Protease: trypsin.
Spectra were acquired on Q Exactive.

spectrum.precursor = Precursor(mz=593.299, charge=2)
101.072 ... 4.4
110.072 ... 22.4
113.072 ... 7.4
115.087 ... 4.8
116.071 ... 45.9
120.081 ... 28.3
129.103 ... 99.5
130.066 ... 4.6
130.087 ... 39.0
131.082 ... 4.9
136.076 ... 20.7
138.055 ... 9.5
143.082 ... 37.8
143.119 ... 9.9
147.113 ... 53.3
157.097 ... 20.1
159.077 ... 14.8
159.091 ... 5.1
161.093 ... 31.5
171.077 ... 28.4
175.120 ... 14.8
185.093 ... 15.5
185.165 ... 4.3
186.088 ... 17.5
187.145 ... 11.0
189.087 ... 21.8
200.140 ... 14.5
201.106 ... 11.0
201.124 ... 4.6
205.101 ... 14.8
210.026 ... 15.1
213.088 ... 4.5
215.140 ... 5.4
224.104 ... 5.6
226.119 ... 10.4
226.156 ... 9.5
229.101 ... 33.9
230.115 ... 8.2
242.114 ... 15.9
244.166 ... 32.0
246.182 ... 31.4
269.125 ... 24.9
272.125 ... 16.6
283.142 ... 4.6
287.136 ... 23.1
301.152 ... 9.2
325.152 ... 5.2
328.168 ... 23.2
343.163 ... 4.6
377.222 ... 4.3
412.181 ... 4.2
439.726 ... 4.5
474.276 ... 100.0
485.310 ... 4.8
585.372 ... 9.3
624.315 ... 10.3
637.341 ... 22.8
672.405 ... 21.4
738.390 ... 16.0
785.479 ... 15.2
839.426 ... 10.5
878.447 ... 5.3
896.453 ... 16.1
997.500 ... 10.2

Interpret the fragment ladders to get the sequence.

With a charge of 2+, the precursor at m/z 593.299 amounts to 1184.583 Da as a neutral molecule.

y ions, from the C-terminus, starting at water plus a proton (19.018):
y1 147.113: +128.095 = K
y2 246.182: +99.069 = V
y3 377.222: +131.040 = M
y4 474.276: +97.054 = P
y5 637.341: +163.065 = Y
y6 738.390: +101.049 = T
y7 839.426: +101.036 = T
y8 896.453: +57.027 = G
y9 997.500: +101.047 = T
Intact peptide (MH+) less the final y ion: 188.09 = a gap that may be S + T (this step gives no order)

These singly charged ions give only part of the sequence: [188.09]TGTTYPMVK.

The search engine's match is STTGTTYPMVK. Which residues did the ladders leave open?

188.09 = ST (calculated 188.080)
The peptide's calculated mass is 1184.575 Da.

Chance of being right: 90%
Peak annotations: 474.28 y4, 129.10 y1-H2O, 147.11 y1, 130.09 y1-NH3, 161.09 a2, 246.18 y2, 171.08 b2-H2O, 328.17 internal PMV, 637.34 y5, 189.09 b2, 136.08 imm. Y, 272.13 b3-H2O, 896.45 y8, 738.39 y6, 839.43 y7, 997.50 y9, 878.45 y8-H2O, 439.73 y8-H2O++, 377.22 y3